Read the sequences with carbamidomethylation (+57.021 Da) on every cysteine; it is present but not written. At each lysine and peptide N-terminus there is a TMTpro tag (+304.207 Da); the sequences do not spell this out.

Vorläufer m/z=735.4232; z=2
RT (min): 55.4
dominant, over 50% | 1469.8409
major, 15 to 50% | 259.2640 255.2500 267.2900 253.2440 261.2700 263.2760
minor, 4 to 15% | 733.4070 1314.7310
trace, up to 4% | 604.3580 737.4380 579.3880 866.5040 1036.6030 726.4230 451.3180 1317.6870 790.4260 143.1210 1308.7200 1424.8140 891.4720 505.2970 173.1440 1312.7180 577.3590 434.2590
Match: EAVEGTQK
P(correct): 0.90
Elemental formula: C51[13C]14H110N12[15N]4O21 | Backbone bonds with an ion: 7 of 7 | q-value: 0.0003
Annotation:
451.3180	y1
579.3880	y2
737.4380	y4
866.5040	y5
1036.6030	y7
434.2590	b1
505.2970	b2
604.3580	b3
733.4070	b4
790.4260	b5
891.4720	b6
726.4230	precursor-H2O++
1469.8409	precursor

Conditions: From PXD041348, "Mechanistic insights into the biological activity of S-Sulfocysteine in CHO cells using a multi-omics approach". Sample from Cricetulus griseus. Sample details: run type: fraction series; strain: CHO-K1 GS; material: cells; extract: tryptic peptides, high pH reversed-phase fraction; fraction: fraction 1. The protein sample was treated with trypsin for digestion. Note that the instrument was timsTOF Pro.